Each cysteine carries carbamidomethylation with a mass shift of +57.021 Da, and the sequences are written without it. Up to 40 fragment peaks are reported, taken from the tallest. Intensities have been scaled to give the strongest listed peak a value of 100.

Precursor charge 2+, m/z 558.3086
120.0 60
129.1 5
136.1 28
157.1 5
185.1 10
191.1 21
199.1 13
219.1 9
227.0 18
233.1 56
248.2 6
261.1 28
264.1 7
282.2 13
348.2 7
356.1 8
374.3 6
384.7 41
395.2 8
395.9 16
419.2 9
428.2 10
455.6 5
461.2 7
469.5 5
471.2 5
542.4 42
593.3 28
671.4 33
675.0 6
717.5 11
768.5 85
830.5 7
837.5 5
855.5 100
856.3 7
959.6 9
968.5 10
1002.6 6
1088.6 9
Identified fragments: y1 = 185.1, y2 = 282.2, y3 = 395.2, y4 = 542.4, y5 = 671.4, y6 = 768.5, y6++ = 384.7, y7 = 855.5, y8 = 968.5, b2 = 261.1, b3 = 348.2, y2-H2O = 264.1, y7-H2O = 837.5, y7-H2O++ = 419.2, a2 = 233.1, y7++ or b4-NH3 = 428.2, y7 isotope = 856.3
Rank 1: FLSPEFIPR[Label:13C(6)15N(4)]
Certainty: 0.99
Not ruled out: none
Monoisotopic mass: 1114.6050 Da
Explained intensity: 62%
Bond coverage: 8 of 8
From protein: Large ribosomal subunit protein bL19m (MRPL19, P49406)
Organism: Homo sapiens
Residues whose order the peaks leave open: none

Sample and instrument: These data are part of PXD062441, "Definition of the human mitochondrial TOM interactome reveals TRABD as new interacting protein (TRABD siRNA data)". The sample was prepared from Homo sapiens. SILAC-labelled HEK293 Flp-In T-REx cells, siRNA knockdown for 72 h, equal lysate amounts mixed, urea lysis, reduction/alkylation, tryptic in-solution digestion; Vanquish Neo UHPLC coupled to Orbitrap Ascend Tribrid. Recorded for this sample: strain: HEK293 Flp-In T-REx; material: whole cell lysate; medium: SILAC DMEM high glucose with 10% dialyzed FBS; time: 72 h after siRNA transfection; silac mix: TRABD siRNA versus non-targeting siRNA. Proteins were digested with trypsin. Peptides were fragmented with HCD and the spectra were recorded on Orbitrap Ascend. Expect fragment mass errors of up to 0.5 m/z.